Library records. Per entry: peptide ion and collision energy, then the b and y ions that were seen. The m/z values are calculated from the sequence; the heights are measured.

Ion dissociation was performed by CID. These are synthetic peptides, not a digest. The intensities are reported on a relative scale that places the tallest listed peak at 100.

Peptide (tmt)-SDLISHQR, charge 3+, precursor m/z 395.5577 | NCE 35
175.1190 <6%> (y1)
220.6219 <15%> (y3^2)
264.1379 <31%> (y4^2)
303.1775 <20%> (y2)
317.2022 <2%> (b1)
320.6799 <15%> (y5^2)
377.2219 <78%> (y6^2)
432.2292 <56%> (b2)
440.2365 <29%> (y3)
441.7478 <13%> (b6^2)
505.7770 <6%> (b7^2)
527.2685 <100%> (y4)
545.3132 <99%> (b3)
640.3525 <5%> (y5)
658.3973 <25%> (b4)
745.4293 <7%> (b5)

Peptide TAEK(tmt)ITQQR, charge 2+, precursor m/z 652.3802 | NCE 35
266.6455 <4%> (y4^2)
303.1775 <5%> (y2)
330.1999 <3%> (b4^2)
431.2361 <8%> (y3)
437.2658 <1%> (b6^2)
501.8165 <100%> (y6^2)
532.2838 <19%> (y4)
565.3243 <7%> (b8^2)
566.3378 <33%> (y7^2)
601.8564 <29%> (y8^2)
645.3679 <12%> (y5)
659.3926 <16%> (b4)
772.4766 <29%> (b5)
873.5243 <17%> (b6)
1001.5829 <19%> (b7)
1002.6257 <11%> (y6)
1129.6415 <27%> (b8)
1131.6683 <7%> (y7)

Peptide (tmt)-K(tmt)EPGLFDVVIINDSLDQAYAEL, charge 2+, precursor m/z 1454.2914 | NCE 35
566.2820 <1%> (y5)
587.4281 <22%> (b1)
694.3406 <2%> (y6)
716.4707 <49%> (b2)
809.3676 <1%> (y7)
813.5234 <5%> (b3)
835.5183 <18%> (b11^2)
870.5449 <6%> (b4)
892.5397 <12%> (b12^2)
950.0532 <28%> (b13^2)
983.6290 <20%> (b5)
993.5692 <15%> (b14^2)
1009.4836 <3%> (y9)
1050.1113 <6%> (b15^2)
1107.6248 <81%> (b16^2)
1124.5106 <5%> (y10)
1130.6974 <22%> (b6)
1171.6541 <29%> (b17^2)
1207.1726 <43%> (b18^2)
1238.5536 <3%> (y11)
1245.7244 <100%> (b7)
1288.7042 <49%> (b19^2)
1324.2228 <60%> (b20^2)
1344.7927 <68%> (b8)
1351.6376 <4%> (y12)
1388.7441 <56%> (b21^2)
1443.8612 <3%> (b9)
1556.9452 <75%> (b10)
1662.8585 <1%> (y15)
1670.0293 <64%> (b11)
1784.0723 <12%> (b12)
1899.0991 <24%> (b13)
1986.1312 <4%> (b14)

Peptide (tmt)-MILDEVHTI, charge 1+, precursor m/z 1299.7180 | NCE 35
474.2948 <5%> (b2)
587.3788 <8%> (b3)
702.4058 <60%> (b4)
713.3464 <1%> (y6)
826.4305 <3%> (y7)
831.4484 <70%> (b5)
930.5168 <100%> (b6)
939.5146 <4%> (y8)
1067.5757 <59%> (b7)
1168.6234 <42%> (b8)

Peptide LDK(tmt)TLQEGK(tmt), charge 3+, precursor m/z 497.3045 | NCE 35
188.6415 <1%> (y1^2)
217.1522 <2%> (y2^2)
229.1183 <3%> (b2)
281.6735 <2%> (y3^2)
293.6917 <2%> (b3^2)
344.2156 <7%> (b4^2)
345.7028 <38%> (y4^2)
376.2757 <22%> (y1)
400.7576 <40%> (b5^2)
402.2448 <10%> (y5^2)
433.2972 <75%> (y2)
452.7687 <6%> (y6^2)
464.7869 <90%> (b6^2)
529.3082 <23%> (b7^2)
557.8189 <7%> (b8^2)
562.3398 <75%> (y3)
586.3762 <25%> (b3)
631.3976 <5%> (y7^2)
687.4238 <24%> (b4)
688.9111 <8%> (y8^2)
690.3984 <100%> (y4)
800.5079 <43%> (b5)
803.4824 <3%> (y5)
928.5665 <1%> (b6)

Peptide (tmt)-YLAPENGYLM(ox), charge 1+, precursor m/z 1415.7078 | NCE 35
393.2336 <1%> (b1)
506.3176 <13%> (b2)
577.3547 <41%> (b3)
613.2650 <1%> (y5)
674.4075 <4%> (b4)
803.4501 <17%> (b5)
839.3604 <39%> (y7)
910.3975 <13%> (y8)
917.4930 <17%> (b6)
974.5145 <12%> (b7)
1023.4816 <6%> (y9)
1137.5778 <57%> (b8)
1250.6619 <100%> (b9)

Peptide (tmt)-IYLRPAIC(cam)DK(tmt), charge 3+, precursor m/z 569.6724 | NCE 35
188.6415 <1%> (y1^2)
326.1703 <3%> (y3^2)
343.2543 <14%> (b1)
376.2757 <49%> (y1)
382.7123 <1%> (y4^2)
388.2550 <33%> (b4^2)
436.7814 <1%> (b5^2)
466.7573 <9%> (y6^2)
472.3000 <4%> (b6^2)
491.3027 <14%> (y2)
506.3176 <11%> (b2)
528.8420 <4%> (b7^2)
544.8078 <4%> (y7^2)
601.3499 <5%> (y8^2)
608.8573 <6%> (b8^2)
619.4017 <9%> (b3)
651.3333 <31%> (y3)
666.3708 <50%> (b9^2)
682.8815 <52%> (y9^2)
764.4174 <9%> (y4)
775.5027 <100%> (b4)
835.4545 <3%> (y5)
932.5073 <20%> (y6)

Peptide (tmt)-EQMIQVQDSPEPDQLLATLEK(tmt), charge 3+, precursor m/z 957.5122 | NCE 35
359.2128 <4%> (b1)
376.2757 <42%> (y1)
395.7472 <2%> (y5^2)
487.2714 <25%> (b2)
505.3183 <100%> (y2)
572.8606 <8%> (y8^2)
618.3119 <44%> (b3)
678.9005 <44%> (y10^2)
719.4501 <42%> (y4)
731.3959 <31%> (b4)
743.4218 <4%> (y11^2)
790.4872 <62%> (y5)
791.9481 <35%> (y12^2)
835.4641 <35%> (y13^2)
859.4545 <62%> (b5)
892.9776 <23%> (y14^2)
903.5712 <44%> (y6)
1006.5411 <8%> (y16^2)
1016.6553 <10%> (y7)
1070.5704 <6%> (y17^2)
1086.5815 <35%> (b7)
1127.1124 <29%> (y18^2)
1144.7139 <4%> (y8)
1192.6327 <4%> (y19^2)
1201.6084 <31%> (b8)
1256.6620 <2%> (y20^2)
1259.7408 <4%> (y9)
1288.6405 <73%> (b9)
1356.7936 <54%> (y10)
1485.8362 <4%> (y11)
1514.7358 <54%> (b11)
1582.8889 <13%> (y12)
1784.9479 <4%> (y14)

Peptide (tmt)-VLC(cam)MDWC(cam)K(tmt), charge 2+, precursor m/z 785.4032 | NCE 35
329.2386 <20%> (b1)
376.2757 <10%> (y1)
442.3227 <16%> (b2)
536.3064 <13%> (y2)
602.3533 <12%> (b3)
722.3857 <100%> (y3)
733.3938 <7%> (b4)
837.4127 <13%> (y4)
848.4208 <90%> (b5)
968.4531 <12%> (y5)
1034.5001 <7%> (b6)
1128.4838 <25%> (y6)
1194.5308 <6%> (b7)
1241.5679 <36%> (y7)